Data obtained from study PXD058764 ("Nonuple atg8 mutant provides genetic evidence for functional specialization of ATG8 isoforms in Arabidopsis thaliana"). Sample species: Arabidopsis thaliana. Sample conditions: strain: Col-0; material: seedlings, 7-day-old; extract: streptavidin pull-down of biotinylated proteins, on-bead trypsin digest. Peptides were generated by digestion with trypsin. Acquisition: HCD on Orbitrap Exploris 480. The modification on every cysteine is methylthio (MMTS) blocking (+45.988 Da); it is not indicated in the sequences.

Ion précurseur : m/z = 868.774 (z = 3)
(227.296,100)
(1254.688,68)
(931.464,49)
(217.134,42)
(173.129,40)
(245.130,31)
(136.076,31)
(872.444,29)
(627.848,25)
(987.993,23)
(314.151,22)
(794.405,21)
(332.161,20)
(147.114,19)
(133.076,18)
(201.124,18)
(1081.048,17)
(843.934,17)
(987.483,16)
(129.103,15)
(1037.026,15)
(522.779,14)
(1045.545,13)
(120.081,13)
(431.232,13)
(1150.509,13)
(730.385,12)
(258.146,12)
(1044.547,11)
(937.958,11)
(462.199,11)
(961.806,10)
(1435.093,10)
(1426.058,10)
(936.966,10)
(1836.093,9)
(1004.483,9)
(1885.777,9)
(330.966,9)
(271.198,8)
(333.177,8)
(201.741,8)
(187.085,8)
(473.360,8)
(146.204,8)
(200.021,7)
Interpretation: SLPFSVTEGPDGYPLIHANYLGEK, secure, 99%
Modifications: none | Chemical formula: C120H178N28O37 | Monoisotopic mass: 2603.2908 Da | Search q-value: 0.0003 | Neutral mass: 2603.300 Da
Matched peaks: imm. F at 120.081, y1-H2O at 129.103, imm. Y at 136.076, y1 at 147.114, a2 at 173.129, b2 at 201.124, PF-CO internal at 217.134, PF internal at 245.130, y2-H2O at 258.146, PFS-H2O internal at 314.151, PFS internal at 332.161, y3 at 333.177, PFSV internal at 431.232, y9++ at 522.779, y11++ at 627.848, y7 at 794.405, y15++ at 843.934, y16++ at 872.444, y8 at 931.464, y17++ at 936.966, y18++ at 987.483, y18++ iso1 at 987.993, y19++ at 1037.026, y9 at 1044.547, y9 iso1 at 1045.545, y11 at 1254.688